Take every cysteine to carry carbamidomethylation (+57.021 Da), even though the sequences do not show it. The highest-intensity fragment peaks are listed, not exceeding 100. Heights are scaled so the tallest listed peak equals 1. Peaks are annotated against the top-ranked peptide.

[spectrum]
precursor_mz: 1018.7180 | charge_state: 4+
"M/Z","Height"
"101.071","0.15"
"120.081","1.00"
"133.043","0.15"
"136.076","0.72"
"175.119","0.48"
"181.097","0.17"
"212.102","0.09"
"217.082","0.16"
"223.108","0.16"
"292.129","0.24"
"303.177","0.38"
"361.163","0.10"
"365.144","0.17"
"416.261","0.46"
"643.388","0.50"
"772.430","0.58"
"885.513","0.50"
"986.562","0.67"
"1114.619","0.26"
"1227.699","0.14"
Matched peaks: 175.119 y1 +R | 303.177 y2 +Q | 416.261 y3 +L | 643.388 y5 +NI | 772.430 y6 +E | 885.513 y7 +L | 986.562 y8 +T | 1114.619 y9 +Q | 1227.699 y10 +L | 292.129 b3 +FGS | 217.082 internal-TD | 365.144 internal-NSY | 101.071 Imm-Q | 120.081 Imm-F | 133.043 Imm-C(cam) | 136.076 Imm-Y
Proposed peptide: FGSYCPTTCGISDFLNSYQTDVDTDLQTLENILQR
Chance of being right: 90%
Chemical formula: C175H267N45O63S2; Precursor mass error: -2.1 ppm; Explained intensity: 93%; Protein's organism: Rattus norvegicus; Measured neutral mass: 4070.843 Da

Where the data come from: The analysed material came from Rattus norvegicus. Scent marks, urine or clitoral gland extracts diluted in 25 mM ammonium bicarbonate, in-solution trypsin digestion; nanoLC C18 (50 cm) 3-40% acetonitrile gradient, Q Exactive or Q Exactive HF, DDA top-10 HCD, label-free quantification. The peptides come from proteins digested with trypsin.